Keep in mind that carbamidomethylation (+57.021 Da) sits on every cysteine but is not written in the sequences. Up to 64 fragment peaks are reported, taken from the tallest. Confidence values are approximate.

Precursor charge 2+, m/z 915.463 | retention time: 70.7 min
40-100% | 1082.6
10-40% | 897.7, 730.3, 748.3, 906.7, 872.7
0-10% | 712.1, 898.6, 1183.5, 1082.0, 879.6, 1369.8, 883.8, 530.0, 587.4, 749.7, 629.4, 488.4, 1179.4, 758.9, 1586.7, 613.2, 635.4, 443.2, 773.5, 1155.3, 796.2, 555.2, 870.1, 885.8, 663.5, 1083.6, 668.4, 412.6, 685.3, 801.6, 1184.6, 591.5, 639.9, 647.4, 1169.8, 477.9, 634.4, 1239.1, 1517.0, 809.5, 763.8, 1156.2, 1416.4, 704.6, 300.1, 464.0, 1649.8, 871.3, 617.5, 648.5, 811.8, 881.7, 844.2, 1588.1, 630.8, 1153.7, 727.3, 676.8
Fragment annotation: [(488.4, "y4+"), (587.4, "y5+"), (773.5, "y7+"), (1082.6, "y10+"), (1369.8, "y12+"), (647.4, "b5+"), (748.3, "b6+"), (1649.8, "b15+"), (668.4, "y6-H2O+"), (443.2, "b4-H2O+"), (629.4, "b5-H2O+"), (730.3, "b6-H2O+"), (906.7, "p-H2O++"), (1083.6, "y10+ iso1")]
Ranked matches: {"VTIM(+15.99)WTPPDSVVSGYR(+6.02)": "firm"}
PTMs: oxidation on M4 and a heavy SILAC label on R16; Calculated mass: 1828.9125 Da; Intensity explained: 48%; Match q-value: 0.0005; Protein match: Fibronectin (Fn1, P11276); Protein's organism: Mus musculus; Measured neutral mass: 1828.911 Da

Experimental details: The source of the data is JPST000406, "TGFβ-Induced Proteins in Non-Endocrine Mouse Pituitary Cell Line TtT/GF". The biological source of the sample is Mus musculus. The sample: strain: TtT/GF; material: cultured cells; silac mix: vehicle (light) and TGFβ (heavy); fraction: fraction 10. Proteolysis: trypsin. Instrument for these spectra: LTQ Orbitrap. The fragment scans are low resolution (about ±0.5 m/z).